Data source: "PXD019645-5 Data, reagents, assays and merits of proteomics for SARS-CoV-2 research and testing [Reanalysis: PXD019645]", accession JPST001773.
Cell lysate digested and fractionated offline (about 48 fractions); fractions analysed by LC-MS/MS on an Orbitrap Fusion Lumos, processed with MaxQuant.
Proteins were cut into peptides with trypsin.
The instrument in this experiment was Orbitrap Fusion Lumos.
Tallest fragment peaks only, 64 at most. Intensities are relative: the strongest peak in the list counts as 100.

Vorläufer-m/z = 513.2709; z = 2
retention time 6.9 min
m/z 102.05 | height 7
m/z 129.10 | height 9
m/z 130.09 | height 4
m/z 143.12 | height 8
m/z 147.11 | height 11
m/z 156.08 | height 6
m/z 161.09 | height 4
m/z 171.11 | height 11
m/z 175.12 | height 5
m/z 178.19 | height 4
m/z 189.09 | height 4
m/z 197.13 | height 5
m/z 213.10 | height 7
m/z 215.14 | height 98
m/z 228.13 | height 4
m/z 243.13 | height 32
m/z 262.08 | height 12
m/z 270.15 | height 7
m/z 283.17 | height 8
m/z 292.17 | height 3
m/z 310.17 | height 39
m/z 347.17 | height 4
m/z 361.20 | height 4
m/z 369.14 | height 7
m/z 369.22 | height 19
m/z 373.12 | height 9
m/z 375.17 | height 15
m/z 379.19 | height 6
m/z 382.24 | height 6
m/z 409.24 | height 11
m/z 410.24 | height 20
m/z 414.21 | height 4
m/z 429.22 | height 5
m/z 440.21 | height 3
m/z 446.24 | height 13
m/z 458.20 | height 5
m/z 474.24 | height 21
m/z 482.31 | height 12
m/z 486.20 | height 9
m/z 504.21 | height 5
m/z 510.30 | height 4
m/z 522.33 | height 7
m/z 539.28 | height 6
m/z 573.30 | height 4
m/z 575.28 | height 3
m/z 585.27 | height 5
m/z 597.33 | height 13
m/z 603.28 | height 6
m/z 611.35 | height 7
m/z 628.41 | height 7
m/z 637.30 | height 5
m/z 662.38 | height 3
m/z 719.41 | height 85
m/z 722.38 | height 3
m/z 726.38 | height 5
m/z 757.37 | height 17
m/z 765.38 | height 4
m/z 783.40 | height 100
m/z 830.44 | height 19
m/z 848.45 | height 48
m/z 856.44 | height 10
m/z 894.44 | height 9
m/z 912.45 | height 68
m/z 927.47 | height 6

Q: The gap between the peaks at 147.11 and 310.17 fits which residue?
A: Measured gap 163.06 versus residue mass 163.06: a match to tyrosine (Y).

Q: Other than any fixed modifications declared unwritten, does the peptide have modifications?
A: Reportable modification: yes; oxidation on M5.

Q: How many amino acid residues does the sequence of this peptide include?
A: 9 residues.

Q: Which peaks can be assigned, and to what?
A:
147.11: y1+ +K
310.17: y2+ +Y
409.24: y3+ +V
522.33: y4+ +L
726.38: y6+ +GM(ox)
783.40: y7+ +G
912.45: y8+ +E
243.13: b2+ +IE
504.21: b5+ +GGM(ox)
129.10: y1-H2O+
130.09: y1-NH3+
292.17: y2-H2O+
662.38: y6-CH4SO+
719.41: y7-CH4SO+
848.45: y8-CH4SO+
894.44: y8-H2O+
440.21: b5-CH4SO+
486.20: b5-H2O+
215.14: a2+
262.08: int GGM(ox)
102.05: imm. E

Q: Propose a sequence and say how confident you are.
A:
  IEGGM(ox)LVYK | 0.99

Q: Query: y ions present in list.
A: y1, y2, y3, y4, y6, y7 and y8.

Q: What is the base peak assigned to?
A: m/z: 783.40 | Ion: y7+ | Description: the last 7 residues (GGMLVYK), charge 1+

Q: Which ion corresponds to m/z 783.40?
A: Peak m/z 783.40 -> y7+: the last 7 residues (GGMLVYK), charge 1+.

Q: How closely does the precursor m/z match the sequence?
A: The error is +0.9 ppm, given a calculated m/z of 513.2704.